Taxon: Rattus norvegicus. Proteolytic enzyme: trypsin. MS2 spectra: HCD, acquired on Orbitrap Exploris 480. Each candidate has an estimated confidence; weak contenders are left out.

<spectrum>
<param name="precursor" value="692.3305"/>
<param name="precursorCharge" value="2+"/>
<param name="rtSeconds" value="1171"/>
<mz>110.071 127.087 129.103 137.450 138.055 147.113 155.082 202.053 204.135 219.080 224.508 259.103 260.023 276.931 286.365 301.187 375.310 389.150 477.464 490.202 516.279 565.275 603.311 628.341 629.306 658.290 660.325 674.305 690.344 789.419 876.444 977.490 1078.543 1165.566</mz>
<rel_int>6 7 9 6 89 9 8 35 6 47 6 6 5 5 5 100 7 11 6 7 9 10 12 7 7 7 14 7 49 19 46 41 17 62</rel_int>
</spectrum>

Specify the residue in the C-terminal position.
Lysine, symbol K.

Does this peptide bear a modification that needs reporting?
Yes, the peptide carries oxidation on M2.

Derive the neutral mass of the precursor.
The neutral mass is 1382.646 Da, from (m/z − 1.00728) × 2.

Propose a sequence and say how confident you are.
  AM[+15.9949]STTSVSSSQPGK: near certain

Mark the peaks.
y1-H2O 129.103
y1 147.113
b2-CH4SO 155.082
y2 204.135
b2 219.080
y3 301.187
b4-H2O 389.150
b5-H2O 490.202
y5 516.279
y6 603.311
parent-CH4SO++ 660.325
y7 690.344
y8 789.419
y9 876.444
y10 977.490
y11 1078.543
y12 1165.566

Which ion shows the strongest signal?
m/z 301.187 is assigned as y3, that is, the last 3 residues (PGK), charge 1+.

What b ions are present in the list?
b2.

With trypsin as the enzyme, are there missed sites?
No.

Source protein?
Drebrin-like protein (Dbnl, Q9JHL4), residues 275 to 288.